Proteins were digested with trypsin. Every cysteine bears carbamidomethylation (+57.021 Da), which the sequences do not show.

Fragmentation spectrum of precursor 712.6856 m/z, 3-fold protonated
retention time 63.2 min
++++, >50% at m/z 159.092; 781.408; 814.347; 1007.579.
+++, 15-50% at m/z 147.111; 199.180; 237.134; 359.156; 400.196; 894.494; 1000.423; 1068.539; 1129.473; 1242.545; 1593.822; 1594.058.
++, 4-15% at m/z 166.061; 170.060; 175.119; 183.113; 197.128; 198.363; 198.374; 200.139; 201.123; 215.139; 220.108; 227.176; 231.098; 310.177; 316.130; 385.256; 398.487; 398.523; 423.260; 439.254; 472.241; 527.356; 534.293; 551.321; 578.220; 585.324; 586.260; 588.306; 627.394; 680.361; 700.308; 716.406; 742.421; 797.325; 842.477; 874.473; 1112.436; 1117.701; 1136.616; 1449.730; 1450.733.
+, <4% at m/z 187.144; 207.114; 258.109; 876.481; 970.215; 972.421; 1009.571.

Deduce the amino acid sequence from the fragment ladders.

The precursor has m/z 712.6856 and charge 3+, which gives a neutral mass of 2135.035 Da.

y ions read from the C-terminal end; the starting point is water plus a proton (19.018):
y1 147.111: +128.093 = K
y2 310.177: +163.066 = Y
y3 423.260: +113.083 = L/I
y4 551.321: +128.061 = Q
y5 680.361: +129.040 = E
y6 781.408: +101.047 = T
y7 894.494: +113.086 = L/I
y8 1007.579: +113.085 = L/I
y9 1136.616: +129.037 = E
MH+ - last y ion: 999.43 = a gap (residues unknown)

Stepping through the b ions from the N-terminus, beginning from a proton (1.007):
b2 237.134: +236.127 = a gap that may be H + V (this step gives no order)
b3 400.196: +163.062 = Y
b? 586.260: +186.064 = a gap that may be W, or A + D, or E + G (this step gives no order)
b? 700.308: +114.048 = N
b? 814.347: +114.039 = N
b? 1000.423: +186.076 = W
b? 1129.473: +129.050 = E
b? 1242.545: +113.072 = L/I

Reading, N- to C-terminus: [236.127]Y[186.064]NNWELLTEQLYK (unresolved stretches are given as masses). Each L may be isoleucine.

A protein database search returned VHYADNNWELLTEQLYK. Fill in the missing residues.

- VH: calculated 236.127, observed 236.127
- AD: calculated 186.064, observed 186.064
Its calculated mass is 2135.032 Da, and the precursor gives 2135.035.

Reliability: near certain, 99%
Assigned peaks:
* 147.111 = y1
* 159.092 = immonium W
* 187.144 = internal LT-CO
* 197.128 = internal LT-H2O
* 199.180 = internal LL-CO
* 215.139 = internal LT
* 227.176 = internal LL
* 231.098 = internal TE
* 237.134 = b2
* 258.109 = internal EQ
* 310.177 = y2
* 316.130 = internal WE
* 359.156 = internal TEQ
* 400.196 = b3
* 423.260 = y3
* 472.241 = internal LTEQ
* 534.293 = y4-NH3
* 551.321 = y4
* 586.260 = b5
* 680.361 = y5
* 700.308 = b6
* 781.408 = y6
* 797.325 = b7-NH3
* 814.347 = b7
* 876.481 = y7-H2O
* 894.494 = y7
* 1000.423 = b8
* 1007.579 = y8
* 1112.436 = b9-NH3
* 1129.473 = b9
* 1136.616 = y9
* 1242.545 = b10